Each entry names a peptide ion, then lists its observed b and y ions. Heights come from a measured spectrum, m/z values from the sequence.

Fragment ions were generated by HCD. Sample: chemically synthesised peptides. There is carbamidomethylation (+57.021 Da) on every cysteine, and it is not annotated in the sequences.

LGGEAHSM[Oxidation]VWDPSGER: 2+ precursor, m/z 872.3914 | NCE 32
171.113; 1 "b2"
175.119; 6 "y1"
228.134; 2 "b3"
304.162; 1 "y2"
357.177; 1 "b4"
361.183; 2 "y3"
428.214; 2 "b5"
448.215; 1 "y4"
545.268; 100 "y5"
565.273; 14 "b6"
652.305; 8 "b7"
658.788; 6 "y11²⁺"
660.295; 7 "y6"
694.307; 4 "y12²⁺"
758.828; 1 "y13²⁺"
787.339; 2 "y14²⁺"
799.340; 4 "b8"
815.849; 3 "y15²⁺"
846.374; 11 "y7"
898.409; 4 "b9"
945.442; 7 "y8"
1084.488; 2 "b10"
1092.478; 4 "y9"
1179.510; 9 "y10"
1199.515; 13 "b11"
1316.569; 3 "y11"

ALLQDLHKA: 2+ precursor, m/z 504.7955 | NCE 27
185.128; 64 "b2"
218.150; 20 "y2"
298.213; 14 "b3"
355.209; 15 "y3"
356.193; 5 "y6²⁺"
412.735; 98 "y7²⁺"
426.271; 2 "b4"
460.272; 4 "b8²⁺"
468.293; 11 "y4"
469.277; 42 "y8²⁺"
541.298; 4 "b5"
583.320; 32 "y5"
654.382; 2 "b6"
711.378; 60 "y6"
791.441; 11 "b7"
824.462; 100 "y7"
937.547; 2 "y8"

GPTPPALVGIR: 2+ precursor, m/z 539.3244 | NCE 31
155.081; 9 "b2"
175.119; 2 "y1"
256.129; 7 "b3"
345.224; 2 "y3"
353.182; 1 "b4"
363.237; 11 "y7²⁺"
411.763; 100 "y8²⁺"
444.293; 2 "y4"
462.287; 1 "y9²⁺"
557.377; 3 "y5"
628.414; 6 "y6"
725.467; 31 "y7"
733.424; 1 "b8"
822.520; 34 "y8"
923.567; 9 "y9"

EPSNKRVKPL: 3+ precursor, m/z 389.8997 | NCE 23
132.102; 7 "y1"
229.155; 16 "y2"
370.761; 31 "y6²⁺"
427.782; 10 "y7²⁺"
470.272; 12 "b8²⁺"
471.298; 25 "y8²⁺"
518.799; 100 "b9²⁺"
519.825; 15 "y9²⁺"

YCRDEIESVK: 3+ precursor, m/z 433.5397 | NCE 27
147.113; 17 "y1"
231.632; 1 "y4²⁺"
240.605; 1 "b3²⁺"
246.181; 5 "y2"
288.174; 2 "y5²⁺"
298.118; 4 "b4²⁺"
324.101; 2 "b2"
333.213; 13 "y3"
362.640; 9 "b5²⁺"
419.182; 2 "b6²⁺"
462.256; 26 "y4"
480.202; 1 "b3"
483.703; 2 "b7²⁺"
488.259; 17 "y8²⁺"
527.219; 1 "b8²⁺"
568.274; 100 "y9²⁺"
575.340; 9 "y5"
595.229; 3 "b4"
704.383; 2 "y6"
724.272; 24 "b5"
837.356; 4 "b6"
966.399; 1 "b7"
1053.431; 3 "b8"

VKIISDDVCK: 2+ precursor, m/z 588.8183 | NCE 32
228.171; 56 "b2"
307.143; 39 "y2"
341.255; 31 "b3"
406.212; 15 "y3"
454.339; 4 "b4"
521.239; 14 "y4"
539.284; 36 "y9²⁺"
541.371; 1 "b5"
636.266; 10 "y5"
656.398; 2 "b6"
723.298; 54 "y6"
771.425; 4 "b7"
836.382; 74 "y7"
870.493; 2 "b8"
949.466; 100 "y8"
1030.524; 1 "b9"
1077.561; 2 "y9"

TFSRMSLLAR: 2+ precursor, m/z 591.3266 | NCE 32
175.119; 100 "y1"
249.123; 7 "b2"
359.240; 3 "y3"
467.269; 4 "y8²⁺"
492.257; 5 "b4"
690.397; 21 "y6"
710.329; 3 "b6"
823.413; 13 "b7"
936.497; 14 "b8"
1007.534; 25 "b9"

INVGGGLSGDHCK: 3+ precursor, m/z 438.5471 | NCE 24
147.113; 3 "y1"
222.605; 1 "y3²⁺"
228.134; 47 "b2"
307.143; 8 "y2"
308.629; 1 "y5²⁺"
327.203; 5 "b3"
352.145; 8 "y6²⁺"
384.224; 1 "b4"
408.687; 4 "y7²⁺"
437.198; 7 "y8²⁺"
444.202; 5 "y3"
465.709; 26 "y9²⁺"
494.219; 100 "y10²⁺"
498.267; 1 "b6"
543.753; 75 "y11²⁺"
559.229; 1 "y4"
600.775; 48 "y12²⁺"
616.251; 14 "y5"
703.283; 31 "y6"
816.367; 3 "y7"
873.388; 3 "y8"
930.410; 5 "y9"
987.431; 25 "y10"